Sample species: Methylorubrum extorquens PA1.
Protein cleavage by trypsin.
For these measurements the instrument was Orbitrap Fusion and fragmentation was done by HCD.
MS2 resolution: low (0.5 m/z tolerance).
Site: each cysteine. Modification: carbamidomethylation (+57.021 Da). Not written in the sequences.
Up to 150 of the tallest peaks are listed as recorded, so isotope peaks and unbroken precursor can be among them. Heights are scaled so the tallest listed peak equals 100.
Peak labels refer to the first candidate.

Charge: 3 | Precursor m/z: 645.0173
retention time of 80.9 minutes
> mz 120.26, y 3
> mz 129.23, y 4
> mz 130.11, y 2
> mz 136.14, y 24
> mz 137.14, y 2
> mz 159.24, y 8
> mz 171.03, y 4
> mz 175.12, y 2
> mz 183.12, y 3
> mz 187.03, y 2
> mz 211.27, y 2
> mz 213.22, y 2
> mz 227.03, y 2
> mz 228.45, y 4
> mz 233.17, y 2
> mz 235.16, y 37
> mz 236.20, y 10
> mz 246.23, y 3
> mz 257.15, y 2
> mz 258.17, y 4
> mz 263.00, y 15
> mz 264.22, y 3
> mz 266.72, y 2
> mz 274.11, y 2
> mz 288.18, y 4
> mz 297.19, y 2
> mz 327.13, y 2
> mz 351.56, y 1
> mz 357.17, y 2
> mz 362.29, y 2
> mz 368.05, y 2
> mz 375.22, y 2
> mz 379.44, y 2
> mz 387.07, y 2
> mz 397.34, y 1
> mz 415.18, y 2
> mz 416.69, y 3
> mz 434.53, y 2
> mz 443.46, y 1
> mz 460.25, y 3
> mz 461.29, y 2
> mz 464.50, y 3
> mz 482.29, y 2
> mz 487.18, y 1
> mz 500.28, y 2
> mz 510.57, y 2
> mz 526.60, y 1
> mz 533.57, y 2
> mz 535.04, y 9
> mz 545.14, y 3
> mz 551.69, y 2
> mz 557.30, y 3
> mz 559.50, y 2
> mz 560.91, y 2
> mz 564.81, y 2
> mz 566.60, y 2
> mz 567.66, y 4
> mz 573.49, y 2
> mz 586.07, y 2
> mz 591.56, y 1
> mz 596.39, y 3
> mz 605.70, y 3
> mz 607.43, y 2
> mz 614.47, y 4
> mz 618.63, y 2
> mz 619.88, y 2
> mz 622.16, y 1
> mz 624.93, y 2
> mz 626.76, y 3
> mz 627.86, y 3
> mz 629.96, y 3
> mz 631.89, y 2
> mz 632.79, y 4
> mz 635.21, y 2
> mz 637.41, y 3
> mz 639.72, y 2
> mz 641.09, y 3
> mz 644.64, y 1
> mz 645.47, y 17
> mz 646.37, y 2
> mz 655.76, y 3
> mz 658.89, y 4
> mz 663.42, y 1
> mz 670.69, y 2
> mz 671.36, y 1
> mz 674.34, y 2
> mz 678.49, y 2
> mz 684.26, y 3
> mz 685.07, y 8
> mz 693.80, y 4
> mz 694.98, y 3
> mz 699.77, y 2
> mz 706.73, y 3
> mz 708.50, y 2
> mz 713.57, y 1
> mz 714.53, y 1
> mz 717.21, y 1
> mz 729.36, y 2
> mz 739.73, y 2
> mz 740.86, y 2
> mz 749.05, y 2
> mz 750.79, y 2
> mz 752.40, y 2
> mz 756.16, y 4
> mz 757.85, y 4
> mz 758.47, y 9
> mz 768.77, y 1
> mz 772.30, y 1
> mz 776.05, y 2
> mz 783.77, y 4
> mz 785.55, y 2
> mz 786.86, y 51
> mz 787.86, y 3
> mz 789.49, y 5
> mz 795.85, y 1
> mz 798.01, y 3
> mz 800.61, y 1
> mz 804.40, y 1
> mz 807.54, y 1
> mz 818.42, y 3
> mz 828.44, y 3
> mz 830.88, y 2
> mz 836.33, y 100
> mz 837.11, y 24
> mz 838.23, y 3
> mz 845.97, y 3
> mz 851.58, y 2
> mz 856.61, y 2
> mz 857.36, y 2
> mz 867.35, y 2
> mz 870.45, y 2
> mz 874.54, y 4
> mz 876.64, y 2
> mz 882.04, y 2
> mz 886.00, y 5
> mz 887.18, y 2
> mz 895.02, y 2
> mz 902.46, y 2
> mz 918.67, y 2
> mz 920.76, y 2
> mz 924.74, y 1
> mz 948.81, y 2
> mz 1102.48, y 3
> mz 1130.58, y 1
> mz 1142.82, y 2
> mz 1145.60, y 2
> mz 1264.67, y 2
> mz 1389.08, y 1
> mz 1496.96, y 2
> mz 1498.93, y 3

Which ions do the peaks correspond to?
175.12 -> y1, 460.25 -> y3, 535.04 -> y8(2+), 641.09 -> y10(2+), 836.33 -> y14(2+), 263.00 -> b2, 235.16 -> a2, 786.86 -> b14(2+) or y13(2+), 136.14 -> imm(Y)

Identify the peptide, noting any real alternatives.
YVVGFSPDRELPIVWR (98%)

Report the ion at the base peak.
The identity of the m/z 836.33 peak is y14(2+): the last 14 residues (VGFSPDRELPIVWR), charge 2+.

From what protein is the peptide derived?
DUF808 domain-containing protein (KEC54_09945, A0AAX3WJR8), residues 51 to 66 (shared; other genes: 1).

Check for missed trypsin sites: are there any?
Count: 1. Location: after R9.